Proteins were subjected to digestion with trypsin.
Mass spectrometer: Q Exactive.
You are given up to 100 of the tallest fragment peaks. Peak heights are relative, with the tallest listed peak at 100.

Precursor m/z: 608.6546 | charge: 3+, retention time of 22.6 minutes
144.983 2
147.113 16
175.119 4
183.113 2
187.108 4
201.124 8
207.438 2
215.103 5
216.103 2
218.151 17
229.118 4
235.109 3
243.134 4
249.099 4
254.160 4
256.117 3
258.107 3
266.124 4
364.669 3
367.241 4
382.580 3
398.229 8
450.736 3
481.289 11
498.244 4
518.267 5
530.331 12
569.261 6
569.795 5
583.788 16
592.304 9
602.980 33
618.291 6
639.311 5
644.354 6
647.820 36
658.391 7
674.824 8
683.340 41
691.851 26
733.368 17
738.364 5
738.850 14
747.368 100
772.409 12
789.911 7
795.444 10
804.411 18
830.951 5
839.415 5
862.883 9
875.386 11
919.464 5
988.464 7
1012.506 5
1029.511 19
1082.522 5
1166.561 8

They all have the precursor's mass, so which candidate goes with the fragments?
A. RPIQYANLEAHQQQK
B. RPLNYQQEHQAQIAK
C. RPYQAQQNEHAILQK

B (RPLNYQQEHQAQIAK). The number of matched b and y ions is 5 for A, 19 for B and 3 for C.

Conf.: 99%
Marked peaks: 147.113 [y1], 175.119 [b3-H2O++], 201.124 [y2-NH3], 218.151 [y2], 254.160 [b2], 258.107 [int QE], 266.124 [int HQ], 367.241 [b3], 398.229 [y7++], 450.736 [b7++], 481.289 [b4], 518.267 [y9-NH3++], 530.331 [y5], 583.788 [b9++], 602.980 [prec-NH3+++], 639.311 [b10-NH3++], 644.354 [b5], 647.820 [b10++], 658.391 [y6], 674.824 [b11-NH3++], 683.340 [b11++], 738.364 [b12-H2O++], 738.850 [b12-NH3++], 747.368 [b12++], 772.409 [b6], 795.444 [y7], 839.415 [b14++], 1029.511 [b8], 1166.561 [b9]